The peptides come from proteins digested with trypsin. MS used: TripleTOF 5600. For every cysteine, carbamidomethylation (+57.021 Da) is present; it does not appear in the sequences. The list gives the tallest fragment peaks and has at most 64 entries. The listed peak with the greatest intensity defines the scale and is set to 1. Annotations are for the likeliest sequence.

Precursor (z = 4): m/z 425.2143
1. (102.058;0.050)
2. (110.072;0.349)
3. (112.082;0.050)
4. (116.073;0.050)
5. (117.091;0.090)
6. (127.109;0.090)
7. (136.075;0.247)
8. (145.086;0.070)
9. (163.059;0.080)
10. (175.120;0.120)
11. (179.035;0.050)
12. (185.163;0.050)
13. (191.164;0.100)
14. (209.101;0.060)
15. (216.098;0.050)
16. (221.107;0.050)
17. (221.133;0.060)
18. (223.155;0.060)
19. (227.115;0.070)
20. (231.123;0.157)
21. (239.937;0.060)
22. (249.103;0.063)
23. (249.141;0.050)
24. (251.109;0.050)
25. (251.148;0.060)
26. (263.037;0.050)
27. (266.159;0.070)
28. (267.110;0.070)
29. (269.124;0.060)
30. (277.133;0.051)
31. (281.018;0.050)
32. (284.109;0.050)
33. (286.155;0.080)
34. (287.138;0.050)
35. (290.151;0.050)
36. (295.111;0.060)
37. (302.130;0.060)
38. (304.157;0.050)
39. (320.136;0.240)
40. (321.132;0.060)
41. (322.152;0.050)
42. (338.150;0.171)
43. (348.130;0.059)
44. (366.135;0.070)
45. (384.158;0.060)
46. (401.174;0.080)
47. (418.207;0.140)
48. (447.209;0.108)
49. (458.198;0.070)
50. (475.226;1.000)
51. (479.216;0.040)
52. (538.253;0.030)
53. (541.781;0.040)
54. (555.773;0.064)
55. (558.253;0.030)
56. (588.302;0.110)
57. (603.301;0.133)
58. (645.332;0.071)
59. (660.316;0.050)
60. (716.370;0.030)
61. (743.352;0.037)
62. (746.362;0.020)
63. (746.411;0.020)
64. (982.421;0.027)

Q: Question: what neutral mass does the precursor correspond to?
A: A neutral mass of 1696.828 Da follows from (m/z − 1.00728) × 4.

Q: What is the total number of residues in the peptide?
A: Its length is 15 residues.

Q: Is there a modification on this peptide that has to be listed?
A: No, nothing to report.

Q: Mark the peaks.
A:
imm. H	110.07
imm. Y	136.08
y1	175.12
int. HI-CO	223.16
int. HI	251.15
b2	266.16
int. EH	267.11
y2-H2O	286.16
y2-NH3	287.14
y2	304.16
y3-NH3	401.17
y3	418.21
y4-NH3	458.20
y4	475.23
b10^2+	555.77
y5	588.30
b5	603.30
y6	645.33
b6	716.37

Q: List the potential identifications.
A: KHAEHISSYGLGNER
Match confidence: 0.99

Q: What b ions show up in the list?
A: b2, b5, b6 and b10.

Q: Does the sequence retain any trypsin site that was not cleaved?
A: 1 missed, following K1.